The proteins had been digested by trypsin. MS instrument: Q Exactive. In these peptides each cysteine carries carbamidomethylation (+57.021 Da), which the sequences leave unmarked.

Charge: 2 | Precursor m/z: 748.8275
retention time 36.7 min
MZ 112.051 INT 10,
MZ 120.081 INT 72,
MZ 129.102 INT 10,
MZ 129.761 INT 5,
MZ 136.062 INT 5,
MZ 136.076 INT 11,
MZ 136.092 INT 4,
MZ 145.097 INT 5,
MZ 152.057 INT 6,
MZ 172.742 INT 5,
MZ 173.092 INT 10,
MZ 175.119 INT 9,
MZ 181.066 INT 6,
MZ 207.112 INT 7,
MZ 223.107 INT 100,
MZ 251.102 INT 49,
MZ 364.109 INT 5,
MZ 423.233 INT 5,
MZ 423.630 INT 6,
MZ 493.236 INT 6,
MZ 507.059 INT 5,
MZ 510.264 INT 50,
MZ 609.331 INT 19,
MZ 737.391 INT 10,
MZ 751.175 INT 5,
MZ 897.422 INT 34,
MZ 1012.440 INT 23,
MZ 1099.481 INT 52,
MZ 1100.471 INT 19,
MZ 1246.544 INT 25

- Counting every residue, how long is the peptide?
  The peptide has 12 residues.

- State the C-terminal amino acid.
  The residue is arginine (R).

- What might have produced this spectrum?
  SYFSDCQVSTFR, probability 0.99

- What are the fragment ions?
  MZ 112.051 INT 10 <?>,
MZ 120.081 INT 72 <Imm-F>,
MZ 129.102 INT 10 <?>,
MZ 129.761 INT 5 <?>,
MZ 136.062 INT 5 <?>,
MZ 136.076 INT 11 <Imm-Y>,
MZ 136.092 INT 4 <?>,
MZ 145.097 INT 5 <?>,
MZ 152.057 INT 6 <?>,
MZ 172.742 INT 5 <?>,
MZ 173.092 INT 10 <?>,
MZ 175.119 INT 9 <y1>,
MZ 181.066 INT 6 <?>,
MZ 207.112 INT 7 <?>,
MZ 223.107 INT 100 <a2>,
MZ 251.102 INT 49 <b2>,
MZ 364.109 INT 5 <?>,
MZ 423.233 INT 5 <y3>,
MZ 423.630 INT 6 <?>,
MZ 493.236 INT 6 <y4-NH3>,
MZ 507.059 INT 5 <?>,
MZ 510.264 INT 50 <y4>,
MZ 609.331 INT 19 <y5>,
MZ 737.391 INT 10 <y6>,
MZ 751.175 INT 5 <?>,
MZ 897.422 INT 34 <y7>,
MZ 1012.440 INT 23 <y8>,
MZ 1099.481 INT 52 <y9>,
MZ 1100.471 INT 19 <?>,
MZ 1246.544 INT 25 <y10>

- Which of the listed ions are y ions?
  y1, y3, y4, y5, y6, y7, y8, y9 and y10.

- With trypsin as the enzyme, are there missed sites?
  Missed sites: 0.